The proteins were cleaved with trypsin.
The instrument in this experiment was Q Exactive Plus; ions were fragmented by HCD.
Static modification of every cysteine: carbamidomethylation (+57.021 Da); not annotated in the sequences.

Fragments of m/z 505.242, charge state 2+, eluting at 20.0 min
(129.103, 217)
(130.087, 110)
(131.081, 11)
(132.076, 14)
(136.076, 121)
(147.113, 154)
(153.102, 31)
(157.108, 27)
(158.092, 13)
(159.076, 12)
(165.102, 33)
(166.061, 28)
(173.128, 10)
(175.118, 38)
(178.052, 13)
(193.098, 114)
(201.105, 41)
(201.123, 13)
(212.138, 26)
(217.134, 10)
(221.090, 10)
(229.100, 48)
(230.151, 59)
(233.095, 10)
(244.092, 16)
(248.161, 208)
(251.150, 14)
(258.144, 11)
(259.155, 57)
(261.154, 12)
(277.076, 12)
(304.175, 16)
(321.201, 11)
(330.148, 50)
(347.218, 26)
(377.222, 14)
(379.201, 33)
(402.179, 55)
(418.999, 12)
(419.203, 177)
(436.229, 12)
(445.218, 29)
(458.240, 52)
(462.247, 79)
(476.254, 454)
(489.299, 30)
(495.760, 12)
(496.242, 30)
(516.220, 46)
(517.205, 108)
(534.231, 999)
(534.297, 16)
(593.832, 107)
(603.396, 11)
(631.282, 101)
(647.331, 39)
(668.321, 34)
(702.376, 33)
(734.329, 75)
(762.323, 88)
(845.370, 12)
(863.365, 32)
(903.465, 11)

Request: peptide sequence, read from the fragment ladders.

The precursor at m/z 505.242 with charge 2+ has a neutral mass of 1008.469 Da.

From a start of water plus a proton (19.018), the y ions read from the C-terminal end:
y1 147.113: +128.095 = K
y2 248.161: +101.048 = T
y3 379.201: +131.040 = M
y4 476.254: +97.053 = P
The gap from the last y ion to the whole peptide (MH+) is 533.22, which corresponds to residues not identified by this step

b-ion series, N-terminus onward, starting at 1.007 (a proton):
b2 304.175: +303.168 = a gap that could be F + R
b3 419.203: +115.028 = D
b4 534.231: +115.028 = D
b5 631.282: +97.051 = P
b6 762.323: +131.041 = M
b7 863.365: +101.042 = T
Subtract the last b ion from the whole peptide (MH+, less water): 128.10 = K

Partial sequence: {303.168}DDPMTK.

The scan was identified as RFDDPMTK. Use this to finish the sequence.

Gap 303.168 -> RF (303.170)
Whole peptide: calculated 1008.470 Da, measured 1008.469.

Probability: 99%
Fragment annotation: 147.113 = y1 +K | 248.161 = y2 +T | 379.201 = y3 +M | 476.254 = y4 +P | 304.175 = b2 +RF | 419.203 = b3 +D | 534.231 = b4 +D | 631.282 = b5 +P | 762.323 = b6 +M | 863.365 = b7 +T | 129.103 = y1-H2O | 130.087 = y1-NH3 | 230.151 = y2-H2O | 458.240 = y4-H2O | 402.179 = b3-NH3 | 516.220 = b4-H2O | 517.205 = b4-NH3 | 734.329 = a6 | 496.242 = precursor-H2O++ | 201.105 = int(PM-CO) | 229.100 = int(PM) | 233.095 = int(MT) | 330.148 = int(PMT)